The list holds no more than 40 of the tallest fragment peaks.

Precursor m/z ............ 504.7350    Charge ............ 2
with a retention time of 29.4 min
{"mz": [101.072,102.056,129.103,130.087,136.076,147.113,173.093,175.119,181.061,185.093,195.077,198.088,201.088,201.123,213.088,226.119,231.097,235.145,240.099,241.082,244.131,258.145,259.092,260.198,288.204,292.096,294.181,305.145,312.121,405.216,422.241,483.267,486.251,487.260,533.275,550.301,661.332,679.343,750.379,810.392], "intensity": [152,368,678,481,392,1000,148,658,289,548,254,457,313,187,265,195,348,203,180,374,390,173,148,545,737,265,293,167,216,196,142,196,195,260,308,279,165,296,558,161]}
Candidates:
* EEAEQQFK | confident
Monoisotopic mass: 1007.4560 Da; Mass error: -0.5 ppm; Source protein: DnaJ homolog subfamily B member 6 (DNAJB6, Q5F3Z5); Protein positions: 40-47; Measured neutral mass: 1007.455 Da; Order taken from the database: none
Interpreted peaks: 101.07 (immonium Q), 102.06 (a1), 129.10 (y1-H2O), 130.09 (y1-NH3), 147.11 (y1), 231.10 (a2), 241.08 (b2-H2O), 259.09 (b2), 294.18 (y2), 312.12 (b3-H2O), 405.22 (y3-NH3), 422.24 (y3), 533.28 (y4-NH3), 550.30 (y4), 661.33 (y5-H2O), 679.34 (y5), 750.38 (y6)

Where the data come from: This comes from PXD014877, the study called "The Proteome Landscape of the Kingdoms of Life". Conditions of this sample: organism: Gallus gallus; fraction: high-pH fraction 7. The peptides come from proteins digested with trypsin. Measured on Q Exactive (HCD).